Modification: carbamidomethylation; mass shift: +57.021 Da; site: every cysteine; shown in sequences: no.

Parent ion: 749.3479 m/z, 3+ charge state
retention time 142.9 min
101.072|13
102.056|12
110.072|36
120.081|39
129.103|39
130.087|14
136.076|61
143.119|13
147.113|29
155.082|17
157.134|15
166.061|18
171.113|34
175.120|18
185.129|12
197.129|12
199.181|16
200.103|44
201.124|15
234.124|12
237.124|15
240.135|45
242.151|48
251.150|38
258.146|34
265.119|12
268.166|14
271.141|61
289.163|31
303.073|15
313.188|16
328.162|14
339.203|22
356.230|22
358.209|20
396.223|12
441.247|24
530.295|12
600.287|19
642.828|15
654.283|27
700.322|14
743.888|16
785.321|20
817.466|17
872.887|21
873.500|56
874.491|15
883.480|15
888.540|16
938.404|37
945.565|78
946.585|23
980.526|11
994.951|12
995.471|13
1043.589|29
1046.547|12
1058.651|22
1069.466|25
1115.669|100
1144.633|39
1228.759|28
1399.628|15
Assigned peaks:
ion	m/z
y(1)	175.120
y(2)	289.163
y(5)	654.283
y(6)	785.321
y(9)	1069.466
y(12)	1399.628
y(12)^2+	700.322
y(15)^2+	872.887
y(16)^2+	938.404
y(17)^2+	994.951
b(3)	258.146
b(3)-18	240.135
immonium Y	136.076
Matches:
#1 GSLIMDMVSDKGNLMYSDNR - fairly confident
Calculated mass: 2245.0177 Da
Precursor mass error: +1.8 ppm
Intensity explained: 22%
Protein: Glutamate receptor ionotropic, NMDA 2A (GRIN2A, Q12879)
Taxon: Homo sapiens
Measured neutral mass: 2245.022 Da
Residues whose order the peaks leave open: G1-L3, D6-V8, S9-K11, G12-L14, Y16-D18

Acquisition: Sample organism: Homo sapiens. Recorded for this sample: material: brain tissue; clinical group: idiopathic Parkinson's disease. The sample was digested using trypsin. Recorded with HCD fragmentation (instrument: Q Exactive HF).